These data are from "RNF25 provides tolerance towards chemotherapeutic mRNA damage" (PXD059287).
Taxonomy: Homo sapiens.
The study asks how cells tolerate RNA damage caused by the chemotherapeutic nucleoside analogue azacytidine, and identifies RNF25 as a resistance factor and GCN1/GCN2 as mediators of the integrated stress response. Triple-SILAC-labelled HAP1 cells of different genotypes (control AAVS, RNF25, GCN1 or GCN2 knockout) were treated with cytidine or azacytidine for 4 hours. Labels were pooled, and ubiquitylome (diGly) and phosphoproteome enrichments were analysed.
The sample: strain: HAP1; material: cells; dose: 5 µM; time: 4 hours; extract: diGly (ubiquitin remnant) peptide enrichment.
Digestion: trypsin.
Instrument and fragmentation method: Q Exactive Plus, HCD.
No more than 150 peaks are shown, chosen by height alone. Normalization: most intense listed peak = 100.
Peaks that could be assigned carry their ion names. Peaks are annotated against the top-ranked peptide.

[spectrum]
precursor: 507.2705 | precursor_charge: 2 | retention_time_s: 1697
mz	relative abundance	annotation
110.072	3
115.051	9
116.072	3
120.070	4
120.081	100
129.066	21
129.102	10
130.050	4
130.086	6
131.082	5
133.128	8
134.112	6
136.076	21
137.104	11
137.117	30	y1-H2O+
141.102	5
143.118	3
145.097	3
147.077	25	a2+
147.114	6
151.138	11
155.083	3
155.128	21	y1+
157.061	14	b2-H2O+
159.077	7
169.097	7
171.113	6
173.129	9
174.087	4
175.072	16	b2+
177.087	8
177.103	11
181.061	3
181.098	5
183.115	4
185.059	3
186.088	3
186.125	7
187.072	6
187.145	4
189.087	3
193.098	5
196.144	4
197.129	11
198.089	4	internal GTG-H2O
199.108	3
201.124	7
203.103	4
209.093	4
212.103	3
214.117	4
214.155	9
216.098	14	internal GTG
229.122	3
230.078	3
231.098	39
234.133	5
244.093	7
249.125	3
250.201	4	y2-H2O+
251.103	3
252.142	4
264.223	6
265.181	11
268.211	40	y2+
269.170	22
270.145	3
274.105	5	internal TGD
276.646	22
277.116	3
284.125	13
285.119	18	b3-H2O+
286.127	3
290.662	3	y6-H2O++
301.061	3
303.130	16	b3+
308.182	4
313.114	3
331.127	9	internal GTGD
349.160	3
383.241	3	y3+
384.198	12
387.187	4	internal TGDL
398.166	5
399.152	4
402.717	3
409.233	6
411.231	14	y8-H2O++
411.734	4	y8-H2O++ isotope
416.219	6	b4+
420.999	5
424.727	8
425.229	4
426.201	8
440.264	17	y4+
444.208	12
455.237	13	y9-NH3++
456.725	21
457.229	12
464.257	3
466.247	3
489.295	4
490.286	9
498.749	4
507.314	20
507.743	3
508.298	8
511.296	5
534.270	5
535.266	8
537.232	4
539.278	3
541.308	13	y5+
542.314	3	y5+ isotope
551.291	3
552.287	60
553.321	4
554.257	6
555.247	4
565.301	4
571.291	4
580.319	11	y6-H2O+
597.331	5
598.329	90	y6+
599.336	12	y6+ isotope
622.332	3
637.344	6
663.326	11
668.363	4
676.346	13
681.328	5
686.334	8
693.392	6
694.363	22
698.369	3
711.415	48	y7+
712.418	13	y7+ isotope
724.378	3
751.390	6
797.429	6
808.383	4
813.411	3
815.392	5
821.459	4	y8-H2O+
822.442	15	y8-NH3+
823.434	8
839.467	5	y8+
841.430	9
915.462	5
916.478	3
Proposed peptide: SSQIGTGDLK[Label:13C(6)15N(2)] 99%
Elemental formula: C35[13C]6H72N10[15N]2O17 | Error: -1.6 ppm | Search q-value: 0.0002 | Species: Homo sapiens | Stretches of unproven order: none